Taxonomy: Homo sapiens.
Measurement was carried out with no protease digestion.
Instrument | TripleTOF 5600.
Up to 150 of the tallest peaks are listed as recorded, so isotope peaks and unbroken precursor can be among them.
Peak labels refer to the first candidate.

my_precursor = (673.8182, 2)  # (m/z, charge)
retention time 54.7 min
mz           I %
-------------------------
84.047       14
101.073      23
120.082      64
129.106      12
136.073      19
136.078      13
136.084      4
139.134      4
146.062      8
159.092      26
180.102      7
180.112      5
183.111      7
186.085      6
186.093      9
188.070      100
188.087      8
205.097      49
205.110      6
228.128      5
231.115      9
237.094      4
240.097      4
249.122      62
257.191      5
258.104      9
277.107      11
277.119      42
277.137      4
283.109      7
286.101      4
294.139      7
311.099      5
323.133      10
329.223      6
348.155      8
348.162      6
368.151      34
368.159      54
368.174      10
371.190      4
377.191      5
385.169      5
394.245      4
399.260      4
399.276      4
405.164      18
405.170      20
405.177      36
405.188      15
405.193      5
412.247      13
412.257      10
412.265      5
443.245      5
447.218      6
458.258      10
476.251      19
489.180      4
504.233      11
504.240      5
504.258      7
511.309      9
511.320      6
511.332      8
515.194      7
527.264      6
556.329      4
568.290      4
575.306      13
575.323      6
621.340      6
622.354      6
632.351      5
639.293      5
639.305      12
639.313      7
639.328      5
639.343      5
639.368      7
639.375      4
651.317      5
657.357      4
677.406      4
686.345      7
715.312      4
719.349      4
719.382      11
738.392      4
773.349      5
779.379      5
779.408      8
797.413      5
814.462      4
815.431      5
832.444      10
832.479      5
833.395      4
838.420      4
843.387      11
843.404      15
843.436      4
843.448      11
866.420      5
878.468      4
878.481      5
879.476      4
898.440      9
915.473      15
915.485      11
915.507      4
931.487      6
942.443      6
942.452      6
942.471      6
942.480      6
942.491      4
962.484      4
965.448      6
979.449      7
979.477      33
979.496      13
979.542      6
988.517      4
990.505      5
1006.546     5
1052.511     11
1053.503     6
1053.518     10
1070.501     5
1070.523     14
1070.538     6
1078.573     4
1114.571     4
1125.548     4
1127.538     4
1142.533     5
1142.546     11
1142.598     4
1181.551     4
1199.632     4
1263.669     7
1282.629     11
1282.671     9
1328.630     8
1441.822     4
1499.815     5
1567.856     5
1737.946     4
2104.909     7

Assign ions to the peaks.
[(205.097, "y1 +W"), (368.159, "y2 +Y"), (515.194, "y3 +M(+15.99)"), (715.312, "y5 +SL"), (843.404, "y6 +K"), (942.471, "y7 +V"), (1070.538, "y8 +Q"), (277.119, "b2 +FE"), (405.177, "b3 +Q"), (504.240, "b4 +V"), (632.351, "b5 +K"), (719.382, "b6 +S"), (832.444, "b7 +L"), (979.496, "b8 +M(+15.99)"), (1142.546, "b9 +Y"), (651.317, "y5-CH4SO"), (779.408, "y6-CH4SO"), (878.468, "y7-CH4SO"), (1006.546, "y8-CH4SO"), (1052.511, "y8-H2O"), (527.264, "y8-NH3^2"), (1181.551, "y9-H2O"), (814.462, "b7-H2O"), (815.431, "b7-NH3"), (915.485, "b8-CH4SO"), (962.484, "b8-NH3"), (1125.548, "b9-NH3"), (249.122, "a2"), (377.191, "a3"), (476.251, "a4"), (1114.571, "a9"), (329.223, "internal KSL"), (348.155, "internal SLM(+15.99)"), (84.047, "immonium E-H2O"), (101.073, "immonium Q"), (120.082, "immonium F"), (136.078, "immonium Y"), (159.092, "immonium W"), (1053.503, "y8-H2O isotope"), (1053.518, "y8-H2O isotope")]

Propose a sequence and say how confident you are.
FEQVKSLM(+15.99)YW [good, 90%]